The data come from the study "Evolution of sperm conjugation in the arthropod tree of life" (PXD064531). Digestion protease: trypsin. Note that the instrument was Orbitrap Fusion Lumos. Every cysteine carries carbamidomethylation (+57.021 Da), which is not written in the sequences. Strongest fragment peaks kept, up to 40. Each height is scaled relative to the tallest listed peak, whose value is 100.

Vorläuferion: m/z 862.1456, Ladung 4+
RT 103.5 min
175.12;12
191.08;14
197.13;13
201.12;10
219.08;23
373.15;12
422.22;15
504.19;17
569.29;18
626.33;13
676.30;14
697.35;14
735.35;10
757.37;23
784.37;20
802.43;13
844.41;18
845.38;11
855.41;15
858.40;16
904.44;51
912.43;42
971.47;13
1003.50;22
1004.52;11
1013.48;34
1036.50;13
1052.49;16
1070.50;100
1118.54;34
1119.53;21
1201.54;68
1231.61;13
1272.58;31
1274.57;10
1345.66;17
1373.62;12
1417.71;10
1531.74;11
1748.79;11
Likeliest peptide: QIESM[Oxidation]AISLYGSEICSEDANLDVFMNSHIR
Conf.: probable, 90%
Modifications: oxidation on M5
Precursor mass error: -3.0 ppm
Backbone bonds with an ion: 10 of 29
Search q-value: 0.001
From protein: Amine oxidase domain-containing protein (g.28406, A0A1B6GBZ3)
Observed mass: 3444.553 Da
Order not shown by the fragments: Q1-A6, I7-E17, D18-A19, N26-I29
Ion assignments:
175.12	y1
626.33	y5
676.30	b6
757.37	y6
858.40	b8-H2O
904.44	y7
971.47	b9-H2O
1003.50	y8
1118.54	y9
1231.61	y10
1345.66	y11
1531.74	y13